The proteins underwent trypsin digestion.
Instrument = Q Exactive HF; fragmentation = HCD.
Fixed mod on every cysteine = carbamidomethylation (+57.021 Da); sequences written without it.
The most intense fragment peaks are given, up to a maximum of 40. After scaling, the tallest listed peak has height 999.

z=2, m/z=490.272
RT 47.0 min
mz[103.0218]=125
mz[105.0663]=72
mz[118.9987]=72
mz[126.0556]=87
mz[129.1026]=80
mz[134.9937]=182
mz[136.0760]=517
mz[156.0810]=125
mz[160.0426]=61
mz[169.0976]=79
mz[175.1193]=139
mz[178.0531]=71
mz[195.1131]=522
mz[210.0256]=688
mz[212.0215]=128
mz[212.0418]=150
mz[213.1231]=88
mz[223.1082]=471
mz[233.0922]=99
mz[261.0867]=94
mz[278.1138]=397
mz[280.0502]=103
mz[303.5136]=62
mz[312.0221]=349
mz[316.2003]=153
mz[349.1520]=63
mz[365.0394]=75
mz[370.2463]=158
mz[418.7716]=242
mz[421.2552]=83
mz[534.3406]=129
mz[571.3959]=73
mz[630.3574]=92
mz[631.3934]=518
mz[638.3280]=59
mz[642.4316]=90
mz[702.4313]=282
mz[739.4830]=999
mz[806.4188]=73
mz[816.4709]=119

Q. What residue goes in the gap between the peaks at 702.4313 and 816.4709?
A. The spacing of 114.0396 matches asparagine (N), whose residue mass is 114.0429.

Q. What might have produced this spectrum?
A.
  YNAPIVFR [99%]

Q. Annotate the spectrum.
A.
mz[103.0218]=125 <?>
mz[105.0663]=72 <?>
mz[118.9987]=72 <?>
mz[126.0556]=87 <?>
mz[129.1026]=80 <?>
mz[134.9937]=182 <?>
mz[136.0760]=517 <imm(Y)>
mz[156.0810]=125 <?>
mz[160.0426]=61 <?>
mz[169.0976]=79 <?>
mz[175.1193]=139 <y1>
mz[178.0531]=71 <?>
mz[195.1131]=522 <?>
mz[210.0256]=688 <?>
mz[212.0215]=128 <?>
mz[212.0418]=150 <?>
mz[213.1231]=88 <?>
mz[223.1082]=471 <?>
mz[233.0922]=99 <?>
mz[261.0867]=94 <b2-NH3>
mz[278.1138]=397 <b2>
mz[280.0502]=103 <?>
mz[303.5136]=62 <?>
mz[312.0221]=349 <?>
mz[316.2003]=153 <y5^2>
mz[349.1520]=63 <b3>
mz[365.0394]=75 <?>
mz[370.2463]=158 <?>
mz[418.7716]=242 <?>
mz[421.2552]=83 <y3>
mz[534.3406]=129 <y4>
mz[571.3959]=73 <?>
mz[630.3574]=92 <?>
mz[631.3934]=518 <y5>
mz[638.3280]=59 <?>
mz[642.4316]=90 <?>
mz[702.4313]=282 <y6>
mz[739.4830]=999 <?>
mz[806.4188]=73 <?>
mz[816.4709]=119 <y7>

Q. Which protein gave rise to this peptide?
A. Alpha-ketoacid dehydrogenase subunit beta (KB449_11985, A0ABT6TFT4, Cohnella hashimotonis), residues 109 to 116.